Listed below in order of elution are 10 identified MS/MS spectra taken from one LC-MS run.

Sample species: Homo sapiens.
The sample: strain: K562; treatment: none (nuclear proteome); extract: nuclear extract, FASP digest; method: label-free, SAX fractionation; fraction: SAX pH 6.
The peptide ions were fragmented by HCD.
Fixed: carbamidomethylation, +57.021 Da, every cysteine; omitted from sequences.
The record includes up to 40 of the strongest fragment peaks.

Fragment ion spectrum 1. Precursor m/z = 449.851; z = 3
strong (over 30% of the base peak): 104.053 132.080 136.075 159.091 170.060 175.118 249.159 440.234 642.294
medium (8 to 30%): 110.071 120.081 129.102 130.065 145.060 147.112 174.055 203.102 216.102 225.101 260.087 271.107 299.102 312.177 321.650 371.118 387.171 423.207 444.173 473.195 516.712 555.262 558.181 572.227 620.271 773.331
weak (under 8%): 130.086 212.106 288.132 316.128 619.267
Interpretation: WESGDMSDQHR [firm]
Monoisotopic mass: 1346.5310 Da
Share of listed intensity explained: 52%
Fragment annotation: 104.05 imm. M, 110.07 imm. H, 145.06 int SG, 159.09 imm. W, 175.12 y1, 212.11 y3-NH3 2+, 260.09 int SGD, 288.13 a2, 312.18 y2, 316.13 b2, 321.65 y5 2+, 387.17 y6 2+, 423.21 y3-NH3, 440.23 y3, 444.17 prec-NH3 3+, 473.20 y8 2+, 516.71 y9 2+, 555.26 y4, 572.23 y10-H2O 2+, 642.29 y5, 773.33 y6

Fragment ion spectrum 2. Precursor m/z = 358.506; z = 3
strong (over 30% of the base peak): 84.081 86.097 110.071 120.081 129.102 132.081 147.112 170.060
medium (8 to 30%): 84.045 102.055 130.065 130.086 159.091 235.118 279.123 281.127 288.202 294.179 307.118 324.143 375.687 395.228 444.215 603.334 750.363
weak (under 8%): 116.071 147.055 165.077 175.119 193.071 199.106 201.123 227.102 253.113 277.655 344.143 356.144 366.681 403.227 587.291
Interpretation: WHPEETFK [firm]
Monoisotopic mass: 1072.4978 Da
Share of listed intensity explained: 48%
Fragment annotation: 84.05 imm. E-H2O, 84.08 imm. K-NH3, 102.06 imm. E, 110.07 imm. H, 120.08 imm. F, 129.10 y1-H2O, 130.09 y1-NH3, 147.11 y1, 159.09 imm. W, 294.18 y2, 324.14 b2, 356.14 int PEE, 366.68 y6-H2O 2+, 375.69 y6 2+, 395.23 y3, 444.22 y7 2+, 750.36 y6

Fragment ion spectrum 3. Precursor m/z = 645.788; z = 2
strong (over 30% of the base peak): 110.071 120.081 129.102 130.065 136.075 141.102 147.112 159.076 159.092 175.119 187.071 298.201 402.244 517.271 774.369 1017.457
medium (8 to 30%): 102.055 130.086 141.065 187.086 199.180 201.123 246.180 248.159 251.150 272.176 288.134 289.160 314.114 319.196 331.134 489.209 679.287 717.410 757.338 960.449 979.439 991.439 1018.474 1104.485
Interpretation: GESGWQEDINR [firm]
Monoisotopic mass: 1289.5636 Da
Share of listed intensity explained: 44%
Fragment annotation: 102.06 imm. E, 159.08 a2, 159.09 imm. W, 175.12 y1, 187.07 b2, 289.16 y2, 402.24 y3, 517.27 y4, 757.34 y6-NH3, 774.37 y6, 960.45 y7, 1017.46 y8

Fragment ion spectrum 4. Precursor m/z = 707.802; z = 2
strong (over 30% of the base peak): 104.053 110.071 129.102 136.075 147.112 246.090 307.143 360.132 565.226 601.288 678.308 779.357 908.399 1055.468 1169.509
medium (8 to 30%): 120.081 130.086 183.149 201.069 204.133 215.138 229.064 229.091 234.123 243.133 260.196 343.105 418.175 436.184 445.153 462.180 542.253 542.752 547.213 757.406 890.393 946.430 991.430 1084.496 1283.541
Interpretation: MNNFETLEECK [firm]
Monoisotopic mass: 1413.5905 Da
Share of listed intensity explained: 73%
Fragment annotation: 104.05 imm. M, 120.08 imm. F, 129.10 y1-H2O, 130.09 y1-NH3, 147.11 y1, 215.14 int TL, 229.06 b2-NH3, 229.09 int NN, 243.13 int LE, 246.09 b2, 307.14 y2, 343.11 b3-NH3, 360.13 b3, 418.18 y3-H2O, 436.18 y3, 547.21 y4-H2O, 565.23 y4, 678.31 y5, 779.36 y6, 890.39 y7-H2O, 908.40 y7, 1055.47 y8, 1169.51 y9, 1283.54 y10

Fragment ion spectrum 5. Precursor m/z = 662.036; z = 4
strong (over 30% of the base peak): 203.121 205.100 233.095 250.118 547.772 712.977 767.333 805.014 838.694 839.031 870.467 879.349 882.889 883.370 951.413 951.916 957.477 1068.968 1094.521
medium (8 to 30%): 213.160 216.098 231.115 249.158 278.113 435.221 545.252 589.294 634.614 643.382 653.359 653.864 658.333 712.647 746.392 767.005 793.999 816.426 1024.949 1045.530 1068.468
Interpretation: MTNYSFHCNVCHHSGNTYFLR [good]
Monoisotopic mass: 2644.1158 Da
Share of listed intensity explained: 67%
Fragment annotation: 205.10 a2, 216.10 int TN, 233.10 b2, 250.12 int NY-CO, 278.11 int NY, 547.77 y9 2+, 634.61 y15 3+, 712.65 y17 3+, 712.98 y17 3+ 13C, 767.01 y18 3+, 767.33 y18 3+ 13C, 805.01 y19 3+, 838.69 y20 3+, 839.03 y20 3+ 13C, 879.35 b14-H2O 2+, 882.89 y14 2+, 951.41 y15 2+, 951.92 y15 2+ 13C, 957.48 y8, 1024.95 y16 2+, 1068.47 y17 2+, 1068.97 y17 2+ 13C, 1094.52 y9

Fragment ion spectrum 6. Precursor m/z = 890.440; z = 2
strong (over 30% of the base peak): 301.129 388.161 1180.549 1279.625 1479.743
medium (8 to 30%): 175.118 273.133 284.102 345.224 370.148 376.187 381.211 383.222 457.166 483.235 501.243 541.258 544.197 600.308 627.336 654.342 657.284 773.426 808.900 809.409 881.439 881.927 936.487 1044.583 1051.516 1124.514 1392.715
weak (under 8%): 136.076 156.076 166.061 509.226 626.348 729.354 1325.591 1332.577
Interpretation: YHSLVEDYSQNVAVR [firm]
Monoisotopic mass: 1778.8588 Da
Share of listed intensity explained: 71%
Fragment annotation: 136.08 imm. Y, 175.12 y1, 273.13 a2, 301.13 b2, 345.22 y3, 370.15 b3-H2O, 388.16 b3, 483.24 b4-H2O, 501.24 b4, 600.31 b5, 729.35 b6, 773.43 y7, 808.90 y14 2+, 809.41 y14 2+ 13C, 881.44 prec-H2O 2+, 881.93 prec-NH3 2+, 936.49 y8, 1051.52 y9, 1180.55 y10, 1279.63 y11, 1392.72 y12, 1479.74 y13

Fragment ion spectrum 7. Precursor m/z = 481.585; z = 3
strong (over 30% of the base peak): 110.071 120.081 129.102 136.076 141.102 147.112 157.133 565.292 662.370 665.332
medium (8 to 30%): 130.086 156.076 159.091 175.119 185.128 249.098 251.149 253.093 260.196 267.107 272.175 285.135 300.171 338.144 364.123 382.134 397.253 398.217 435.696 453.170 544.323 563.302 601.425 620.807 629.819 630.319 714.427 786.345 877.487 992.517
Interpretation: LAEHDYGLFHLK [firm]
Monoisotopic mass: 1441.7354 Da
Share of listed intensity explained: 78%
Fragment annotation: 110.07 imm. H, 120.08 imm. F, 129.10 y1-H2O, 130.09 y1-NH3, 136.08 imm. Y, 147.11 y1, 157.13 a2, 185.13 b2, 249.10 int EH-H2O, 251.15 int HL, 253.09 int HD, 260.20 y2, 267.11 int EH, 285.14 int FH, 338.14 int AEH, 364.12 int EHD-H2O, 382.13 int EHD, 397.25 y3, 398.22 int LFH, 453.17 int AEHD, 544.32 y4, 565.29 y9 2+, 620.81 y10-H2O 2+, 629.82 y10 2+, 630.32 y10 2+ 13C, 665.33 y11 2+, 714.43 y6, 786.35 b7, 877.49 y7, 992.52 y8

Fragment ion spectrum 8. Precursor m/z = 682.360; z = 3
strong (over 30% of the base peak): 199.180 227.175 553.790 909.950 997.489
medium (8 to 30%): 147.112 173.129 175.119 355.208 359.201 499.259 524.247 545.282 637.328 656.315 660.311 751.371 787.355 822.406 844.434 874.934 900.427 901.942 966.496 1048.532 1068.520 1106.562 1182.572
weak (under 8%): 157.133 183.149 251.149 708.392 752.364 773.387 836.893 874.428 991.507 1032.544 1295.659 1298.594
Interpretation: LIASIDHLNAPLMWDHAK [firm]
Monoisotopic mass: 2044.0564 Da
Share of listed intensity explained: 54%
Fragment annotation: 147.11 y1, 199.18 a2, 227.18 b2, 251.15 int HL, 355.21 y3, 656.32 y5, 787.36 y6, 822.41 y14-NH3 2+, 874.43 y15 2+, 909.95 y16 2+, 966.50 y17 2+, 997.49 y8, 1068.52 y9, 1182.57 y10, 1295.66 y11
Probable co-eluting peptide: MGEGFALDWSPR/2 at m/z 683.32, with 175.12 y1, 359.20 y3, 545.28 y4, 660.31 y5, 844.43 y7

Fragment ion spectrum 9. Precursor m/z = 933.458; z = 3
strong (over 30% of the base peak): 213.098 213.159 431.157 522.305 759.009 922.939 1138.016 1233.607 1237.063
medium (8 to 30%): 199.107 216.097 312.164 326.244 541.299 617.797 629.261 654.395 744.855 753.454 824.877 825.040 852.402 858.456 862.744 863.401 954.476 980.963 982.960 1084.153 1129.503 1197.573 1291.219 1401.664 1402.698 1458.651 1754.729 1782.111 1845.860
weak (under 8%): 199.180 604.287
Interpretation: VLLPTPSMDPVCSPAPYDHAQPLVGH [good]
Monoisotopic mass: 2797.3568 Da
Share of listed intensity explained: 63%
Fragment annotation: 199.11 int PT, 213.10 y2, 213.16 b2, 312.16 y3, 326.24 b3, 431.16 int PSMD, 522.31 y5, 629.26 int PTPSMD, 744.86 y14 2+, 824.88 y15 2+, 825.04 y23 3+, 858.46 y8, 862.74 y24 3+, 922.94 y17 2+, 1129.50 y21-NH3 2+, 1138.02 y21 2+, 1233.61 y11, 1237.06 y23 2+, 1401.66 y13

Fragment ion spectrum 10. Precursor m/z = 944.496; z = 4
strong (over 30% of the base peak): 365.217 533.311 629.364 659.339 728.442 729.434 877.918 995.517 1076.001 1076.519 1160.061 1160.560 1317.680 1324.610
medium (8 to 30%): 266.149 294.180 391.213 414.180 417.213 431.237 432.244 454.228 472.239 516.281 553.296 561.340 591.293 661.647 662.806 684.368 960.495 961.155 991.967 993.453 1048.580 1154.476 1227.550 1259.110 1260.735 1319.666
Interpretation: IVPTAFVPAPPVAPVPAPAPMPPVHPPPPMEDEPTSK [good]
Monoisotopic mass: 3773.9565 Da
Share of listed intensity explained: 58%
Fragment annotation: 266.15 int PAP, 294.18 int PPV, 365.22 int VPAP, 417.21 int PTAF, 431.24 int PPVH, 432.24 y4, 516.28 int PTAFV, 533.31 int PAPPVA, 561.34 int PPVAPV, 591.29 int PAPMPP, 629.36 b6, 661.65 y18 3+, 662.81 y12 2+, 728.44 b7, 877.92 y16 2+, 960.50 y28 3+, 991.97 y18 2+, 1076.00 y20 2+, 1160.06 y22 2+, 1160.56 y22 2+ 13C, 1227.55 y11, 1260.74 b13, 1324.61 y12